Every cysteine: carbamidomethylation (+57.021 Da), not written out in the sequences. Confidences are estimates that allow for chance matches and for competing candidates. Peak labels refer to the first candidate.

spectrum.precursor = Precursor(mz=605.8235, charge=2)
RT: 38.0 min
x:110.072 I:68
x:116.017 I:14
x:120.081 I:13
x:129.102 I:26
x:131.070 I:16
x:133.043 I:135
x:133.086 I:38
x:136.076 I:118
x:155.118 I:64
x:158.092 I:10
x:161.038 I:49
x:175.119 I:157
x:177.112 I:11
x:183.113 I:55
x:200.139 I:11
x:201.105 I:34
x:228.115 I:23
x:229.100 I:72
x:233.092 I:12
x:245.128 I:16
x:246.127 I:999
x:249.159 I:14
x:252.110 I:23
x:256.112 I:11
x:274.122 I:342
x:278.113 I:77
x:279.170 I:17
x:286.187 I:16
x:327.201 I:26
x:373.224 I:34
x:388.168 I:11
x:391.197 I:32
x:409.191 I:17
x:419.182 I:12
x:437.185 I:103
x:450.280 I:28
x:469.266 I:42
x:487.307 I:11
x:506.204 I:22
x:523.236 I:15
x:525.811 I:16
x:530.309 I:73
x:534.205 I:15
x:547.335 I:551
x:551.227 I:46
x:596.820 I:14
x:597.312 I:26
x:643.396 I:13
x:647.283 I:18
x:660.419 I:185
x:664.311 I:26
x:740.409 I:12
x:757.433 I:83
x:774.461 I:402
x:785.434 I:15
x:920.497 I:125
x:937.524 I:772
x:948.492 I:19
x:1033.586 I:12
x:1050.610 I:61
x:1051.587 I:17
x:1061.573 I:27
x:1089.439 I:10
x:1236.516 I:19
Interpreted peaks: 120.081 imm(F), 133.043 a1, 136.076 imm(Y), 158.092 y1-NH3, 175.119 y1, 245.128 internal PF, 246.127 a2, 256.112 b2-H2O, 274.122 b2, 278.113 internal YN, 286.187 y2-NH3, 373.224 internal PFK, 391.197 internal LYN, 409.191 a3, 437.185 b3, 450.280 y3, 469.266 y7++, 523.236 a4, 525.811 y8++, 530.309 y4-NH3, 534.205 b4-NH3, 547.335 y4, 551.227 b4, 596.820 p-H2O++, 597.312 p-NH3++, 643.396 y5-NH3, 647.283 b5-NH3, 660.419 y5, 664.311 b5, 757.433 y6-NH3, 774.461 y6, 920.497 y7-NH3, 937.524 y7, 1033.586 y8-NH3, 1050.610 y8
Match: CLYNLPFKR
Estimated probability: 0.99
Lower-ranked matches: none close
Modified residues: only the fixed ones; Calculated monoisotopic mass: 1209.6328 Da; Error: -0.3 ppm; Cleavages seen: 7 of 8; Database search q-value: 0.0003; Taxon: Homo sapiens; Neutral mass: 1209.632 Da

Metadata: The specimen is from Homo sapiens. Conditions of this sample: material: cultured cells incubated with human plasma; treatment: human plasma and biotin (TurboID proximity labeling); extract: streptavidin pull-down of biotinylated proteins. Protease for the digest: trypsin. The mass spectrometer used was Q Exactive, with HCD as the fragmentation method.